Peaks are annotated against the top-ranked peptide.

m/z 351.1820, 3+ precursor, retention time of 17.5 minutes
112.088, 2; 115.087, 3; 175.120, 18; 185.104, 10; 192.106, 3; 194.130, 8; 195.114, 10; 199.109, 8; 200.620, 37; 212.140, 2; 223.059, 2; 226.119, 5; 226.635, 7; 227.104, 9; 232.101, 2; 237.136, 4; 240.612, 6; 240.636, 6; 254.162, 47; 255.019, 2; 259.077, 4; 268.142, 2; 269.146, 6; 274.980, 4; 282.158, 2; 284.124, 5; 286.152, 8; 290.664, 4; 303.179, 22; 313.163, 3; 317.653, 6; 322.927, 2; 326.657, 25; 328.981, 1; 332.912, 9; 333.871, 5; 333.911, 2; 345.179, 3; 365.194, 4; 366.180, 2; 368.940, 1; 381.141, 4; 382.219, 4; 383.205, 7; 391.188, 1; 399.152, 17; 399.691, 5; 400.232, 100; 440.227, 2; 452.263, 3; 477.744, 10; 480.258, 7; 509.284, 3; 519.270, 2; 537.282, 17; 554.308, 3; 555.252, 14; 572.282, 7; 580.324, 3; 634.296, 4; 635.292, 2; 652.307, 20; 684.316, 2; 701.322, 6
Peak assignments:
175.120	y1 +R
303.179	y2 +Q
400.232	y3 +P
200.620	y3++
572.282	y5 +GD
701.322	y6 +E
399.691	y7++ +P
477.744	y8++ +R
254.162	b2 +PR
480.258	b4 +PE
240.636	b4++
537.282	b5 +G
269.146	b5++
652.307	b6 +D
326.657	b6++
286.152	y2-NH3
382.219	y3-H2O
383.205	y3-NH3
192.106	y3-NH3++
555.252	y5-NH3
237.136	b2-NH3
519.270	b5-H2O
634.296	b6-H2O
317.653	b6-H2O++
366.180	b7-H2O++
452.263	a4
509.284	a5
345.179	parent-H2O+++
199.109	int(PE-CO)
226.119	int(PQ)
227.104	int(PE)
284.124	int(PEG)
399.152	int(PEGD)
440.227	int(RPEG)
112.088	imm(R-NH3)
Suggested sequence: PRPEGDPQR (confidence 0.99)
Modifications: none; Molecular formula: C43H70N16O15; Monoisotopic mass: 1050.5207 Da; Mass error: +3.3 ppm; Protein's organism: Homo sapiens; Order not shown by the fragments: none

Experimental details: Derived from Homo sapiens. The peptide ions were fragmented by HCD.